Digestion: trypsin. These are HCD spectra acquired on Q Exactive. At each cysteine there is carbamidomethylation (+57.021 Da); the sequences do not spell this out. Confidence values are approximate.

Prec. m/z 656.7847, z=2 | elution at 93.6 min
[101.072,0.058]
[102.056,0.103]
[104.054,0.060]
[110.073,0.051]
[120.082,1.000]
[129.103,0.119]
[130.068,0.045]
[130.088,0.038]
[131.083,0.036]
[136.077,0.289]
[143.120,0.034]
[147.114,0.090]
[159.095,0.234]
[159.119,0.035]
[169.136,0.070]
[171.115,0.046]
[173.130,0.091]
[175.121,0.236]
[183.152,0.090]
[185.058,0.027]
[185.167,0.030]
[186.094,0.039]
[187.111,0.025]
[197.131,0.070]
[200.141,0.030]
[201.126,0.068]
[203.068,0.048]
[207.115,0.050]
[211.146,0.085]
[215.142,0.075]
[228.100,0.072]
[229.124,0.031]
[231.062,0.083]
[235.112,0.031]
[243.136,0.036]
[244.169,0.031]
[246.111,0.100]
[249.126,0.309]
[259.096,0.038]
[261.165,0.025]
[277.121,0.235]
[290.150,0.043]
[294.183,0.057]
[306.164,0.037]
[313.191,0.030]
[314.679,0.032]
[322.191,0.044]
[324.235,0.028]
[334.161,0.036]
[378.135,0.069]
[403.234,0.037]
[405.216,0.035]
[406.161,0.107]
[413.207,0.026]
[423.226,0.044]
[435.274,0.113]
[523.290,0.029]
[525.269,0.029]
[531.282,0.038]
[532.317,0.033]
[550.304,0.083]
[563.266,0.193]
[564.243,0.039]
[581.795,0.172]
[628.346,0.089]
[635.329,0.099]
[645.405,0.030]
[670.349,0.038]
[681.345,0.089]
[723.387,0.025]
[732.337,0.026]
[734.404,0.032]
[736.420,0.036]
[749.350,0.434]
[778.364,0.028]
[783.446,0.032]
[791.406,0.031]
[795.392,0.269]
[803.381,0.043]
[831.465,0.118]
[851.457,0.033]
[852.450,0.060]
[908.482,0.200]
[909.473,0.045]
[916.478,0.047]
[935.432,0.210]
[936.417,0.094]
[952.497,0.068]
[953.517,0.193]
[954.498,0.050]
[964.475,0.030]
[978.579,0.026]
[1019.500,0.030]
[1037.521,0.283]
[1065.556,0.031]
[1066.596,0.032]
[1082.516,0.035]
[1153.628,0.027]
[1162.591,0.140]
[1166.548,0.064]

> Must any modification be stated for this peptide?
None.

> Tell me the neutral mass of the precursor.
1311.555 Da, i.e. (m/z − 1.00728) × 2.

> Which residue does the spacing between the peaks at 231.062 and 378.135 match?
Between the peaks lies a gap of 147.073, matching phenylalanine (F), for which the residue mass is 147.068.

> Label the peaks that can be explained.
- y1 +R, 175.121
- y2 +D, 290.150
- y3 +I, 403.234
- y4 +C, 563.266
- y5 +W, 749.350
- y6 +W, 935.432
- b2 +DD, 231.062
- b3 +F, 378.135
- a2, 203.068
- imm. F, 120.082
- imm. W, 159.095

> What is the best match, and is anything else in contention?
  DDFWWCIDR	99%

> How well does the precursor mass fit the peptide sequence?
The mass error is +15.7 ppm, as the calculated m/z is 656.7744.

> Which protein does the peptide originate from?
S-adenosylhomocysteine hydrolase-like protein 1 (AHCYL1, O43865), residues 206 to 214; number of other genes with the same peptide: 1.